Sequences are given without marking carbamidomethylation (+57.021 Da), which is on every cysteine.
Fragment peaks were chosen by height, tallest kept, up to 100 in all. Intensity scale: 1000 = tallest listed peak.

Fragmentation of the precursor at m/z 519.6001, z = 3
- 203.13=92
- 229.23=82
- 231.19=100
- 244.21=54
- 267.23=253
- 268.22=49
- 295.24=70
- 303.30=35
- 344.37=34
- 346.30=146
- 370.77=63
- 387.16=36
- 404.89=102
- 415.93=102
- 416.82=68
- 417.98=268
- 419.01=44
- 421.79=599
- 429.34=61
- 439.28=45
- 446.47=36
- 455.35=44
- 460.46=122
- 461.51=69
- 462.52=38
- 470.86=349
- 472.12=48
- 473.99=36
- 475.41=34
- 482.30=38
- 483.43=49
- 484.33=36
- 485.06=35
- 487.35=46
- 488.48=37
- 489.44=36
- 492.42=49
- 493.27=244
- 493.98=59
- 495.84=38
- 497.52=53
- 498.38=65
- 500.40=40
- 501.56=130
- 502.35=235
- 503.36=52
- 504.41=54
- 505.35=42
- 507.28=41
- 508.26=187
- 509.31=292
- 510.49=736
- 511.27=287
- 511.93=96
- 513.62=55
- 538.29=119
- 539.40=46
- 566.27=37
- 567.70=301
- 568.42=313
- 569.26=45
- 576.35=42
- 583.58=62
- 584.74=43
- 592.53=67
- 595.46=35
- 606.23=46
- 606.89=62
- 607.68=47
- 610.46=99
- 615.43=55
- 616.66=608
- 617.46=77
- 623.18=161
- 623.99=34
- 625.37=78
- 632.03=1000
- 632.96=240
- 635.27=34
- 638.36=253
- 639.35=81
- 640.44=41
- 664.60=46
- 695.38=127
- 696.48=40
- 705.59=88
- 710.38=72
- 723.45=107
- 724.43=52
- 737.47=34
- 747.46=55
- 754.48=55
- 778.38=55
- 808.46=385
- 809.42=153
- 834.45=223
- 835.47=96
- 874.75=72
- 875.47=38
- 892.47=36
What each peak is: a2 at 267.23, b2 at 295.24, y4 at 346.30, b10³⁺ at 404.89, y8²⁺ at 417.98, y12³⁺ at 421.79, b8²⁺ at 460.46, y13³⁺ at 470.86, y5 at 509.31, y10²⁺ at 510.49, b4 at 538.29, b4 iso1 at 539.40, y11²⁺ at 567.70, y12²⁺ at 632.03, y6 at 638.36, y6 iso1 at 639.35, y13²⁺ at 705.59, b6 at 723.45, b6 iso1 at 724.43, y7 at 737.47, y8 at 834.45, y8 iso1 at 835.47
Proposed sequence: FFKDGKPVEYGGGR
Confidence: secure, 99%
Mods: none; Formula: C72H105N19O20; Share of listed intensity explained: 45%; Backbone bonds with an ion: 9 of 13; Neutral mass: 1555.778 Da; Stretches of unproven order: G5-K6, G11-R14

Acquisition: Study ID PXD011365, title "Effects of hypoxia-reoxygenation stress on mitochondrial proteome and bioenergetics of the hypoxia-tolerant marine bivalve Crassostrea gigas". Organism of origin: Magallana gigas. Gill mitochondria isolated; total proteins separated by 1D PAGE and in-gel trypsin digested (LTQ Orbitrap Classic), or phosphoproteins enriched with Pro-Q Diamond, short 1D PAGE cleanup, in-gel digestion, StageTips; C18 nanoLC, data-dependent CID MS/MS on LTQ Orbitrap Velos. Sample details: material: gill mitochondria; extract: phosphoprotein-enriched mitochondrial proteins. The proteins had been digested by trypsin. Low-resolution MS/MS; allow 0.5 m/z on fragment masses.